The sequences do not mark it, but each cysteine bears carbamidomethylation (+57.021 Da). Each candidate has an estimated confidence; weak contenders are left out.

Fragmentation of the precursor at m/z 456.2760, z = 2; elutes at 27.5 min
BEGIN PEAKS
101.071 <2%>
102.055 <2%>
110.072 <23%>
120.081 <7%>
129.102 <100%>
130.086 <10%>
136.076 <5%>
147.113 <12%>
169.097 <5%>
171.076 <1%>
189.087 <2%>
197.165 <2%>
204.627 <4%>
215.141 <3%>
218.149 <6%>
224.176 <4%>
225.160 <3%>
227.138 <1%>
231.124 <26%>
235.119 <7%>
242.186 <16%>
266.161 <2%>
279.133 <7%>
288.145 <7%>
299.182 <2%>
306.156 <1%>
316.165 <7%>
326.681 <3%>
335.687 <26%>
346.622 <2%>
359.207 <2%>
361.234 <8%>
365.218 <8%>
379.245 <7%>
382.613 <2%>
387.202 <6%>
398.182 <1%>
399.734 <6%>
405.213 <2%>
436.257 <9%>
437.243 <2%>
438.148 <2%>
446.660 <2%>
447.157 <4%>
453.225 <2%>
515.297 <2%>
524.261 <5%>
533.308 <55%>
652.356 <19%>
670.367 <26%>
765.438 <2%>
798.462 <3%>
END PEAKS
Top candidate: LKHPAFAK
Reliability: 0.99
Modified residues: none | Chemical formula: C44H70N12O9 | Calculated mass: 910.5389 Da | Mass error: -1.6 ppm | Matched intensity: 76% | Bonds covered: 7 of 7 | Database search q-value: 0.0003 | Protein's organism: Mus musculus
Labelled peaks:
BEGIN PEAKS
101.071 <2%> "none"
102.055 <2%> "none"
110.072 <23%> "imm(H)"
120.081 <7%> "imm(F)"
129.102 <100%> "y1-H2O"
130.086 <10%> "y1-NH3"
136.076 <5%> "none"
147.113 <12%> "y1"
169.097 <5%> "internal PA"
171.076 <1%> "none"
189.087 <2%> "none"
197.165 <2%> "none"
204.627 <4%> "none"
215.141 <3%> "none"
218.149 <6%> "y2"
224.176 <4%> "b2-H2O"
225.160 <3%> "b2-NH3"
227.138 <1%> "none"
231.124 <26%> "none"
235.119 <7%> "internal HP"
242.186 <16%> "b2"
266.161 <2%> "internal KH"
279.133 <7%> "none"
288.145 <7%> "none"
299.182 <2%> "none"
306.156 <1%> "internal HPA"
316.165 <7%> "internal PAF"
326.681 <3%> "none"
335.687 <26%> "y6(2+)"
346.622 <2%> "none"
359.207 <2%> "none"
361.234 <8%> "b3-H2O"
365.218 <8%> "y3"
379.245 <7%> "b3"
382.613 <2%> "none"
387.202 <6%> "internal PAFA"
398.182 <1%> "none"
399.734 <6%> "y7(2+)"
405.213 <2%> "none"
436.257 <9%> "y4"
437.243 <2%> "none"
438.148 <2%> "none"
446.660 <2%> "none"
447.157 <4%> "none"
453.225 <2%> "internal HPAF"
515.297 <2%> "none"
524.261 <5%> "none"
533.308 <55%> "y5"
652.356 <19%> "none"
670.367 <26%> "y6"
765.438 <2%> "b7"
798.462 <3%> "y7"
END PEAKS

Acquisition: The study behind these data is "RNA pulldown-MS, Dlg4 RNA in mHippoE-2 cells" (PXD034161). Source organism: Mus musculus. Sample details: strain: mHippoE-2; material: hippocampal cell line lysate; extract: RNA pulldown, streptavidin-agarose, biotin elution. The peptides come from proteins digested with trypsin. Acquisition was done on Q Exactive HF.